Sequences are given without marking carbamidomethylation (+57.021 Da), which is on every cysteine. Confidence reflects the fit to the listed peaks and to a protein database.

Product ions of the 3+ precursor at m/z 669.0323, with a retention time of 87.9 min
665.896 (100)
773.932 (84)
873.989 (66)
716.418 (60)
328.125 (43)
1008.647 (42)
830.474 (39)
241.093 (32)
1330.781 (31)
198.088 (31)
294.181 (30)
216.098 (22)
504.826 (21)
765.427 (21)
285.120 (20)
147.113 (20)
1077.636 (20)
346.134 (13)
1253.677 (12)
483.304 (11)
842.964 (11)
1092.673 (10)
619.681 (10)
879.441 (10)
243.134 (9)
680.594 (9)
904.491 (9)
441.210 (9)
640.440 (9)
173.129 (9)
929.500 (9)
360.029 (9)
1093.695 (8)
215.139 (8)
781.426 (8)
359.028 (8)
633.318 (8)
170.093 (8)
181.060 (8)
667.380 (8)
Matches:
1. (carb)-SQSIDTPGVISRVSQLFK	highly likely, 90%
Mods: carbamylation on the N-terminus; Precursor mass error: +5.5 ppm; Explained intensity: 68%; Bond coverage: 8 of 17; Organism: Homo sapiens; Stretches of unproven order: S1-Q2, P7-V9, I10-L16
Matched peaks: 147.113: y1, 294.181: y2, 1077.636: y9, 1330.781: y12, 665.896: y12 2+, 716.418: y13 2+, 773.932: y14 2+, 830.474: y15 2+, 873.989: y16 2+, 346.134: b3, 929.500: y17-NH3 2+, 241.093: b2-H2O, 328.125: b3-H2O, 441.210: b4-H2O, 198.088: internal QS-H2O, 216.098: internal QS

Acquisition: Taxon: Homo sapiens. Sample details: strain: U2OS; treatment: untreated; time: 0 h; extract: His10-SUMO-2 conjugate purification (denaturing). Digestion protease: trypsin. The peptide ions were fragmented by HCD.